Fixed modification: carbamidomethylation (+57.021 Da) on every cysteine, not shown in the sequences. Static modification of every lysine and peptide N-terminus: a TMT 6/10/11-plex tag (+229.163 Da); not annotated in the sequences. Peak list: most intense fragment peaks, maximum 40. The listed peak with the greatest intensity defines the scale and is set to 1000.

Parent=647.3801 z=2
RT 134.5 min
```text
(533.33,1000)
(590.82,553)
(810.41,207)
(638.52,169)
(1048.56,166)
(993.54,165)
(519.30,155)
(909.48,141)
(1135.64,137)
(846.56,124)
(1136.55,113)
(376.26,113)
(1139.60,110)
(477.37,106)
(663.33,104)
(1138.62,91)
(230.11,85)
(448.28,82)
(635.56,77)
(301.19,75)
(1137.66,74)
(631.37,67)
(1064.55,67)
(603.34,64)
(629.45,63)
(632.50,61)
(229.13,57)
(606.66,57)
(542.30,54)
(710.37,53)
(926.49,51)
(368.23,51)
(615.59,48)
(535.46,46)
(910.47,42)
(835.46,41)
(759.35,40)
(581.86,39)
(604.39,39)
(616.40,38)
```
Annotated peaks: 229.13 y2; 631.37 y5; 759.35 y6; 846.56 y7; 993.54 y8; 301.19 b1; 448.28 b2; 535.46 b3; 663.33 b4; 810.41 b5; 909.48 b6; 533.33 b7 2+; 581.86 b8 2+; 368.23 y3-NH3; 1048.56 b7-NH3; 638.52 precursor-H2O 2+; 910.47 b6 iso1
Best candidate: AFSQFVRPL (0.99)
Mods: only the fixed ones | Precursor mass error: +1.0 ppm | Backbone bonds with an ion: 8 of 8 | Protein match: Chromodomain-helicase-DNA-binding protein 4 (CHD4, Q14839) | Stretches of unproven order: none

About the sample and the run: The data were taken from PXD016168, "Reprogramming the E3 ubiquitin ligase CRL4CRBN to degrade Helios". Sample species: Homo sapiens. The sample: run type: fraction series; strain: Jurkat; material: cells; health: T-cell acute lymphoblastic leukemia cell line; time: 4 hours; tmt channels: vehicle (DMSO) x3, ALV1 1 µM, ALV2 1 µM; fraction: 4. Digested with trypsin. Recorded with CID fragmentation (instrument: Orbitrap Fusion Lumos). MS2 resolution: low (0.5 m/z tolerance).